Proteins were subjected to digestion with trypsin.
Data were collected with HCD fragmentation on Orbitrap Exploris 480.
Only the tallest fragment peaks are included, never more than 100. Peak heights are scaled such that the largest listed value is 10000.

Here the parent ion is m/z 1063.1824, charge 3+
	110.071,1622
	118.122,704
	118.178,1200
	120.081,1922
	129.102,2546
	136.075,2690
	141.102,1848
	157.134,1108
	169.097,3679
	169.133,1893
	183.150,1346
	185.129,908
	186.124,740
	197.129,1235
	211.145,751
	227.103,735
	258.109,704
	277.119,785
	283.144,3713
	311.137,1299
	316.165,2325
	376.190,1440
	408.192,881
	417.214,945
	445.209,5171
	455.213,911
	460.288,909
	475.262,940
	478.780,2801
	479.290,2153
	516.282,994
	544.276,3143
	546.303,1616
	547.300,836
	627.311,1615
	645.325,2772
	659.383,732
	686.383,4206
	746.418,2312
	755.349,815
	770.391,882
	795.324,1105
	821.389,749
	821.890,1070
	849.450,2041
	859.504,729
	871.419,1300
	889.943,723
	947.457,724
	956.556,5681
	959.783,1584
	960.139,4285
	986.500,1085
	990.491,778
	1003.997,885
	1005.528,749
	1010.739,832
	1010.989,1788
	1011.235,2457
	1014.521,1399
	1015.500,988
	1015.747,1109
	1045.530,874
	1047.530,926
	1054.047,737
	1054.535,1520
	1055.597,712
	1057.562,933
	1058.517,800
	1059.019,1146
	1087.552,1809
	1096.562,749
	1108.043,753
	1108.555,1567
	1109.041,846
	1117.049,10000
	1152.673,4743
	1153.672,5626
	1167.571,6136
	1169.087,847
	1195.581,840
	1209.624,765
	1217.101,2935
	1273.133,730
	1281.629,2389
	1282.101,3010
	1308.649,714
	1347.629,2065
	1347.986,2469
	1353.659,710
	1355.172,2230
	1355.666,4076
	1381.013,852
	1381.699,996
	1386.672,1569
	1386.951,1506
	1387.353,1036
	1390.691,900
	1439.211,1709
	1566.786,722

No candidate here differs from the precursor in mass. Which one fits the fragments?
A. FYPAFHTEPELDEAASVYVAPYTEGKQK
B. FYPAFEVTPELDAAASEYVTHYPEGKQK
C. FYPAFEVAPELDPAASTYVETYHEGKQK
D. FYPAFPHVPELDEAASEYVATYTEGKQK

Selected: B, FYPAFEVTPELDAAASEYVTHYPEGKQK.

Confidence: 99%
Annotated peaks: 460.288 is y4; 686.383 is y6; 849.450 is y7; 986.500 is y8; 1087.552 is y9; 544.276 is y9(2+); 889.943 is y16(2+); 947.457 is y17(2+); 1003.997 is y18(2+); 1117.049 is y20(2+); 1167.571 is y21(2+); 1217.101 is y22(2+); 1281.629 is y23(2+); 1355.172 is y24(2+); 1390.691 is y25(2+); 1439.211 is y26(2+); 311.137 is b2; 408.192 is b3; 755.349 is b6; 129.102 is y1-H2O; 1108.043 is y20-H2O(2+); 1273.133 is y23-NH3(2+); 283.144 is a2; 258.109 is internal-DAA; 316.165 is internal-PAF; 376.190 is internal-FEV; 445.209 is internal-PAFE; 455.213 is internal-PELD; 645.325 is internal-PAFEVT; 110.071 is H immonium; 120.081 is F immonium; 136.075 is Y immonium; 1355.666 is y24(2+) iso1